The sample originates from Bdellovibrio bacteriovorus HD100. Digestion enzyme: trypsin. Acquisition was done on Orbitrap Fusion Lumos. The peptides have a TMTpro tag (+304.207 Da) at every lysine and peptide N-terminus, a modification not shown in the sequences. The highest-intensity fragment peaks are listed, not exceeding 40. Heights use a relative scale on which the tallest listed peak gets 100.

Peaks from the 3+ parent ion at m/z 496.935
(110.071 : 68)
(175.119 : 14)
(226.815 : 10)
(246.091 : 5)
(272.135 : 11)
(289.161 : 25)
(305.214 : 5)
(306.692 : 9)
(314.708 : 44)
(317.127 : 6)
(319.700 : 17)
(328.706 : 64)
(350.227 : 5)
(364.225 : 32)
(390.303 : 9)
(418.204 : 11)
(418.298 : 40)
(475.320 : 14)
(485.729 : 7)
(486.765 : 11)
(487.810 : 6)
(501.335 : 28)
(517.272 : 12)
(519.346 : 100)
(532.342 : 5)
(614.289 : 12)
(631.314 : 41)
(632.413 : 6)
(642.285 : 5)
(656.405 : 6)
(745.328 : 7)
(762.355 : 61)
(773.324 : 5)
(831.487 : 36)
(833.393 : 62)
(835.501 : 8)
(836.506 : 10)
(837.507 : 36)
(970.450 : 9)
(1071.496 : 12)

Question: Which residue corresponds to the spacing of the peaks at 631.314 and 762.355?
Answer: The step is 131.041; methionine (M) has residue mass 131.040 and matches it.

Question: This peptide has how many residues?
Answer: Number of residues: 10.

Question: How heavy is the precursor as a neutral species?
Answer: By the relation M = (m/z − 1.00728) × 3, M is 1487.783 Da.

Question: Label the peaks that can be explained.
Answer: 110.07: Imm-H; 175.12: y1; 246.09: internal MN; 272.14: y2-17; 289.16: y2; 305.21: cleaved tag; 317.13: internal AMN; 319.70: b3-18^2; 328.71: b3^2; 364.23: b4^2; 390.30: a1; 418.20: y3; 418.30: b1; 485.73: y8^2; 486.77: b6^2; 501.34: b2-18; 517.27: y4; 519.35: b2; 614.29: y5-17; 631.31: y5; 656.41: b3; 745.33: y6-17; 762.36: y6; 833.39: y7; 970.45: y8; 1071.50: y9

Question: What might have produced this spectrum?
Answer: ITHAMNVENR
Conf.: 0.99
Not ruled out: none close

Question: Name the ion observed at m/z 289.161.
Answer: The ion y2 gives the peak at m/z 289.161; it corresponds to the last 2 residues (NR), charge 1+.

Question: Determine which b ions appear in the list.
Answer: b1, b2, b3, b4 and b6.

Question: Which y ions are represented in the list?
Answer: y1, y2, y3, y4, y5, y6, y7, y8 and y9.

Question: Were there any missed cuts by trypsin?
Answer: No missed sites.